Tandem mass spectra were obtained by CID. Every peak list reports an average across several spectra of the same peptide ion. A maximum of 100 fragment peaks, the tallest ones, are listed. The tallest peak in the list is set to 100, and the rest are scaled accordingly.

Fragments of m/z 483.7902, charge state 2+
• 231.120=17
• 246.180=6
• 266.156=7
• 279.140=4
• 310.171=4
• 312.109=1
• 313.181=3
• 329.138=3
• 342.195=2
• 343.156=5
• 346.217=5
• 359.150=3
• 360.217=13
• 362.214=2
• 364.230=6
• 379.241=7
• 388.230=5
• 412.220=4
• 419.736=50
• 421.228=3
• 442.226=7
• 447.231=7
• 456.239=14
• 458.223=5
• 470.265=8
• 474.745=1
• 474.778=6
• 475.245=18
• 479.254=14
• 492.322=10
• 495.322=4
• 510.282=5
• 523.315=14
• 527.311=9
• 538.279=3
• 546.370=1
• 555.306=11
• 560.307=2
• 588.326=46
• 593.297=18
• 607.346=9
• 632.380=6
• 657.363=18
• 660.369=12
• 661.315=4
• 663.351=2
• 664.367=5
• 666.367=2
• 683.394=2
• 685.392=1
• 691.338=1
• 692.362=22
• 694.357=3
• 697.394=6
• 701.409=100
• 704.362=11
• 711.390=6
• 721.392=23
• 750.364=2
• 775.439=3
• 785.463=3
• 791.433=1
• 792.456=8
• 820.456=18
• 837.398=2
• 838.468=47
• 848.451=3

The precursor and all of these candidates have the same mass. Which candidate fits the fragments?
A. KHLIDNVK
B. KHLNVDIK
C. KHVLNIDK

Final answer: A, KHLIDNVK. b and y ions matched to peaks: 13 for A, 7 for B and 5 for C.

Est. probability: 0.99
Ions assigned: 701.409: y(6) | 419.736: y(7)(2+) | 838.468: y(7) | 588.326: y(5) | 721.392: b(6) | 475.245: y(4) | 820.456: b(7) | 456.239: internal LIDN | 479.254: internal HLID | 360.217: y(3) | 704.362: b(6)-17 | 492.322: b(4) | 607.346: b(5) | 792.456: a(7) | 379.241: b(3) | 442.226: internal IDNV | 266.156: b(2) | 246.180: y(2) | 474.778: parent-18(2+) | 364.230: internal HLI | 343.156: internal IDN | 458.223: y(4)-17 | 329.138: internal DNV | 342.195: internal LID | 362.214: b(3)-17 | 683.394: y(6)-18